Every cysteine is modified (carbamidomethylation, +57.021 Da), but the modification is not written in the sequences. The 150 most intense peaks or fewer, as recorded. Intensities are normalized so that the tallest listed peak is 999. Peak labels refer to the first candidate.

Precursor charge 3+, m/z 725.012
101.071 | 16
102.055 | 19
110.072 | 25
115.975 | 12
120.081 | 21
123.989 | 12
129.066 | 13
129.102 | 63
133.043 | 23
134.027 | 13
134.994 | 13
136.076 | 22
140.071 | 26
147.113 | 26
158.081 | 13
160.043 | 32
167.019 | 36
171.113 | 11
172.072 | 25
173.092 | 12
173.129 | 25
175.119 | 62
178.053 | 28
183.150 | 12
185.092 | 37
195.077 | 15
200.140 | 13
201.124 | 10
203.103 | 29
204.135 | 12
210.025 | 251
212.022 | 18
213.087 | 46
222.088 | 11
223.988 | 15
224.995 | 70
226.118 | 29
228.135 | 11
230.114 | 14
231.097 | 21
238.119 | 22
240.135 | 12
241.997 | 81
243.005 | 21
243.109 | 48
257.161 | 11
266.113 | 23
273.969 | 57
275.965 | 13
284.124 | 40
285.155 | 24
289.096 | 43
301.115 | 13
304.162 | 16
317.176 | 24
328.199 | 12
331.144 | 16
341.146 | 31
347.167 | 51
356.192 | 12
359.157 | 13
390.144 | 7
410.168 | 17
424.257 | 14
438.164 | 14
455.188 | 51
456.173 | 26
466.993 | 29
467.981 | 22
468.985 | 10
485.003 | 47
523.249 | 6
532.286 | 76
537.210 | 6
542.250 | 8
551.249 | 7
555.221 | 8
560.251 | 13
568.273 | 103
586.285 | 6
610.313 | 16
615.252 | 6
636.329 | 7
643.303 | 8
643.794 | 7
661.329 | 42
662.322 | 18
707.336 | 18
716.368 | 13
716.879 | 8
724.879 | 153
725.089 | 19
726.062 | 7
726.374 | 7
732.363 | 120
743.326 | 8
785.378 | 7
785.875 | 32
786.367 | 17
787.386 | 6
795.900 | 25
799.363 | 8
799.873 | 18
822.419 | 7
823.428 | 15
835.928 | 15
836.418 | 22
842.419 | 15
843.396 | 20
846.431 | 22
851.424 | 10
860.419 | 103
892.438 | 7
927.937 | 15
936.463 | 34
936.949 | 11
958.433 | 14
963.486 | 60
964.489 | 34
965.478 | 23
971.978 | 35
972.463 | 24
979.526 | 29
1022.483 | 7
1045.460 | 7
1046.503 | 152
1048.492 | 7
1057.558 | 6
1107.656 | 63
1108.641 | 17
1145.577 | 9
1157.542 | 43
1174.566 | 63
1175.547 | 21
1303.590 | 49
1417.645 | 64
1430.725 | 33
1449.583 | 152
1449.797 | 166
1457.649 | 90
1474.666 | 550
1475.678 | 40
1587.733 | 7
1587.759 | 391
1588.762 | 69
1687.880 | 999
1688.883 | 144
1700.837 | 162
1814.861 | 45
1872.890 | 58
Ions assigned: 1474.666: y13, 1587.759: y14, 1700.837: y15, 1046.503: y9, 732.363: y7, 568.273: b6-H2O, 860.419: y8, 1457.649: y13-NH3, 532.286: y5, 1588.762: y14 isotope, 1417.645: y12, 1174.566: y10, 175.119: y1, 347.167: y3, 455.188: b5-H2O, 1303.590: y11, 243.109: internal AGN, 213.087: b2-H2O, 1814.861: y16, 1157.542: y10-NH3, 661.329: y6, 284.124: b3-H2O, 1475.678: y13 isotope, 971.978: y18++, 936.463: y17++, 785.875: y14-NH3++, 341.146: b4-H2O, 203.103: a2, 456.173: b5-NH3, 172.072: internal GN, 285.155: internal GNL, 231.097: b2, 843.396: y8-NH3, 102.055: a1, 101.071: Imm-Q, 927.937: y17-NH3++, 842.419: y8-H2O, 230.114: internal TAG, 301.115: internal GNE, 200.140: internal NL-CO, 129.066: internal AG, 359.157: b4, 356.192: internal AGNL, 173.092: internal TA, 228.135: internal NL, 171.113: internal LG, 643.303: y6-H2O, 1022.483: y19++, 643.794: y11-NH3++, 785.378: y14-H2O++, 586.285: b6
Best candidate: ETAGNLLGNEQWQAEGKGDR (confident, 99%)
Formula: C90H141N29O34
Theoretical neutral mass: 2172.0196 Da
Share of listed intensity explained: 44%
Cleavages seen: 17 of 19
Organism: Acanthamoeba castellanii

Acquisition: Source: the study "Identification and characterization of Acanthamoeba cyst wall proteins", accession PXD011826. Organism(s): Acanthamoeba castellanii str. Neff. Conditions of this sample: strain: Neff; material: purified mature cyst walls. Protein cleavage by trypsin.